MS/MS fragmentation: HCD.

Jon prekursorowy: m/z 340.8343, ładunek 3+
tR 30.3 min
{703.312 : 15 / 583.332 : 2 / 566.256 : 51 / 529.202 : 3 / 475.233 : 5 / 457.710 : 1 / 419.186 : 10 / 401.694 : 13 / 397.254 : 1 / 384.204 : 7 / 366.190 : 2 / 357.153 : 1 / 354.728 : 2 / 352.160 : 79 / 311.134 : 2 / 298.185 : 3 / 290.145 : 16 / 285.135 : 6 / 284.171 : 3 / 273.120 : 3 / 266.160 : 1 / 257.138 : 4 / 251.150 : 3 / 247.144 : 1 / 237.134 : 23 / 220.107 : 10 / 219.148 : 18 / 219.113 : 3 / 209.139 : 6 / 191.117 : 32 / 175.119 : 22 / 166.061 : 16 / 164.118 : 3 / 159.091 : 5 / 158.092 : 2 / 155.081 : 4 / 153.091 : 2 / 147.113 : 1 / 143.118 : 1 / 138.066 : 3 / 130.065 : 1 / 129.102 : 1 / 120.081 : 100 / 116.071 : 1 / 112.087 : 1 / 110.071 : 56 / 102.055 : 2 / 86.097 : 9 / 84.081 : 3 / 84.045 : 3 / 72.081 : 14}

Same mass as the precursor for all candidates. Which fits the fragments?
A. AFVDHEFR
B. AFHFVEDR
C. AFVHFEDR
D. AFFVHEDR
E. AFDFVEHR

Option: C; peptide: AFVHFEDR.

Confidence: secure
Peak labels: 175.119 y1; 290.145 y2; 419.186 y3; 566.256 y4; 703.312 y5; 352.160 y5++; 401.694 y6++; 475.233 y7++; 219.113 b2; 158.092 y1-NH3; 273.120 y2-NH3; 191.117 a2; 209.139 internal VH-CO; 219.148 internal FV-CO; 237.134 internal VH; 247.144 internal FV; 257.138 internal HF-CO; 285.135 internal HF; 384.204 internal FVH; 529.202 internal HFED; 72.081 immonium V; 84.045 immonium E-H2O; 102.055 immonium E; 110.071 immonium H; 112.087 immonium R-NH3; 120.081 immonium F